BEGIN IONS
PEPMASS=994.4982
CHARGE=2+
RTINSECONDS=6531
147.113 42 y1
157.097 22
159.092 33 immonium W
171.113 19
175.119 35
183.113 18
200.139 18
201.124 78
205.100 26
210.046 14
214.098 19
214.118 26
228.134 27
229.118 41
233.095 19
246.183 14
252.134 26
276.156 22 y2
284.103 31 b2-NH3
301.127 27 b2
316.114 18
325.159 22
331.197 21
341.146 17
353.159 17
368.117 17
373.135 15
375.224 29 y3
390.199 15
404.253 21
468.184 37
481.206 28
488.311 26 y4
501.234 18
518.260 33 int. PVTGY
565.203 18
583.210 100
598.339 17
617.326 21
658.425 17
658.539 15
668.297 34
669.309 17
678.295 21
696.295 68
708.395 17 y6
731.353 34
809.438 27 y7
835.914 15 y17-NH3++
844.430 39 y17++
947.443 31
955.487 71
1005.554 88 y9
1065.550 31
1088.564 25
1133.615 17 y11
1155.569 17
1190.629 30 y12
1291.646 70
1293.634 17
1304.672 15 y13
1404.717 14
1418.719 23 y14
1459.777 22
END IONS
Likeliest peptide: WNPTANNGGAPVTGYIVEK [99%]
Modifications: none
Elemental formula: C89H134N24O28
Mass error: +1.0 ppm
Matched intensity: 28%
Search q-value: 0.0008
Taxon: Caenorhabditis elegans
Observed mass: 1986.982 Da
Residues whose order the peaks leave open: W1-N2, P3-A5, G9-A10, P11-V12, G14-Y15

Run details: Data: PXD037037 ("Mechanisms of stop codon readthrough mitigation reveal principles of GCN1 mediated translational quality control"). Organisms in this study: Caenorhabditis elegans and Homo sapiens. Enzyme: trypsin. Measured on Q Exactive HF (HCD).